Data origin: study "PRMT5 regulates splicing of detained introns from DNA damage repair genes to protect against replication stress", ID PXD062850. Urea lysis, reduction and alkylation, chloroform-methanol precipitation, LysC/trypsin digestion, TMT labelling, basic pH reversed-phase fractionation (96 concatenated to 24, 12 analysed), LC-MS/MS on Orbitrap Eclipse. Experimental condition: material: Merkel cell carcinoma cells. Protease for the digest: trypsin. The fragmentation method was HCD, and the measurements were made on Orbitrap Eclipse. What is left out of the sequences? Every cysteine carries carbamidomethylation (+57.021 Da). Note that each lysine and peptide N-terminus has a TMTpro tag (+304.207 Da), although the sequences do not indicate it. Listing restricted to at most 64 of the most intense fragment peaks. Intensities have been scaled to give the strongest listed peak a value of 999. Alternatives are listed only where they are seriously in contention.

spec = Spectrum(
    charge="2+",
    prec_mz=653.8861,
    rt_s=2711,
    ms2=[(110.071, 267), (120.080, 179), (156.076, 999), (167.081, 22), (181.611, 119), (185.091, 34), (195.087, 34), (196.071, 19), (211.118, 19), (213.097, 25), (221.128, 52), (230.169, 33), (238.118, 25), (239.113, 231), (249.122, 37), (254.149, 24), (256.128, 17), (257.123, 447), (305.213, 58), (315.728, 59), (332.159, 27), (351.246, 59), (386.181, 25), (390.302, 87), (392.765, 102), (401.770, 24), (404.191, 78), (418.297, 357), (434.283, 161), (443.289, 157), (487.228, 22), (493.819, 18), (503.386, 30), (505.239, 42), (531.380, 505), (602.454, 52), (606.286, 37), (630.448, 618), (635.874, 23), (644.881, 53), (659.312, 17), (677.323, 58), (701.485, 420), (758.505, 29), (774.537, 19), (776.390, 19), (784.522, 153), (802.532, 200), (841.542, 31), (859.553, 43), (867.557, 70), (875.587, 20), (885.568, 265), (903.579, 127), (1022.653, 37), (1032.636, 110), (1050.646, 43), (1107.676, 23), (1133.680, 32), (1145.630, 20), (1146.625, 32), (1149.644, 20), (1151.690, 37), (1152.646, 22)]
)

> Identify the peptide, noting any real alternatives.
1. LLVATTFTH (99%)

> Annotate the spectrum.
- imm(H), 110.071
- imm(F), 120.080
- y1, 156.076
- internal TF-CO, 221.128
- y2-H2O, 239.113
- internal TF, 249.122
- y2, 257.123
- whole tag, 305.213
- y3-H2O, 386.181
- a1, 390.302
- y3, 404.191
- b1, 418.297
- y4-H2O, 487.228
- a2, 503.386
- y4, 505.239
- b2, 531.380
- a3, 602.454
- y5, 606.286
- b3, 630.448
- prec-H2O(2+), 644.881
- y6-H2O, 659.312
- y6, 677.323
- b4, 701.485
- a5, 774.537
- y7, 776.390
- b5-H2O, 784.522
- b5, 802.532
- a6, 875.587
- b6-H2O, 885.568
- b6, 903.579
- a7, 1022.653
- b7-H2O, 1032.636
- b7, 1050.646
- b8-H2O, 1133.680
- b8, 1151.690

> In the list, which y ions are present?
y1, y2, y3, y4, y5, y6 and y7.